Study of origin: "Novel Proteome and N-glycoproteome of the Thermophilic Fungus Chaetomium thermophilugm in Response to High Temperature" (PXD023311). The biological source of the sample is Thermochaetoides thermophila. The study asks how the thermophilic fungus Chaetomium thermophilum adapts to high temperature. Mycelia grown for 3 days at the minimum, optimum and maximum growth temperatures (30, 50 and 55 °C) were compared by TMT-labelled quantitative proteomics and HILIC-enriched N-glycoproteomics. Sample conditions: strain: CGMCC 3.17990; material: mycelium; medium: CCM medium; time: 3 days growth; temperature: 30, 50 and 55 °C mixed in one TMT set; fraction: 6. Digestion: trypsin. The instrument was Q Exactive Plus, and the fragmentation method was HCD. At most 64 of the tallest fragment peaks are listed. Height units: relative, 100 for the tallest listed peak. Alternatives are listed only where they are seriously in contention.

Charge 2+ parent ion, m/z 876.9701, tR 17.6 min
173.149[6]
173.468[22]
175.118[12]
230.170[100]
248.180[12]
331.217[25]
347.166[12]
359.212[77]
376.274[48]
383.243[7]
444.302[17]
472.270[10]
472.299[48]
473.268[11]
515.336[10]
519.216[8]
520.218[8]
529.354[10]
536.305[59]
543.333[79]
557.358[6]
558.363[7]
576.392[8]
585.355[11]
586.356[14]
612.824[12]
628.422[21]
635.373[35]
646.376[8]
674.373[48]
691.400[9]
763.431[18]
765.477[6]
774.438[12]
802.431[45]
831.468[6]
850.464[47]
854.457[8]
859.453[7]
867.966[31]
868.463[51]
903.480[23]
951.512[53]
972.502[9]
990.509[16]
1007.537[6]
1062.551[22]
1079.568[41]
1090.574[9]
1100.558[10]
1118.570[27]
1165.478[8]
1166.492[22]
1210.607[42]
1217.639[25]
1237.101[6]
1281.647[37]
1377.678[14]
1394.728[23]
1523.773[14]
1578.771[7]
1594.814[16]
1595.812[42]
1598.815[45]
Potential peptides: {"(+229.16)-ELAMQTSQVC(+57.02)K(+229.16)": "almost certain, 99%"}
Modifications: a TMT 6/10/11-plex tag on the N-terminus, carbamidomethylation on C10 and a TMT 6/10/11-plex tag on K11
Calculated monoisotopic mass: 1751.9316 Da
Share of listed intensity explained: 74%
Backbone bonds with an ion: 10 of 10
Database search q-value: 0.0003
Measured neutral mass: 1751.926 Da
Residues whose order the peaks leave open: none
Assigned peaks:
230.170,whole tag
331.217,a1
359.212,b1
376.274,y1
444.302,a2
472.299,b2
515.336,a3
536.305,y2
543.333,b3
635.373,y3
646.376,a4
674.373,b4
763.431,y4
774.438,a5
802.431,b5
850.464,y5
867.966,precursor-H2O²⁺
868.463,precursor-NH3²⁺
903.480,b6
951.512,y6
972.502,b7-H2O
990.509,b7
1062.551,y7-NH3
1079.568,y7
1090.574,a8
1100.558,b8-H2O
1118.570,b8
1210.607,y8
1217.639,b9
1281.647,y9
1377.678,b10
1394.728,y10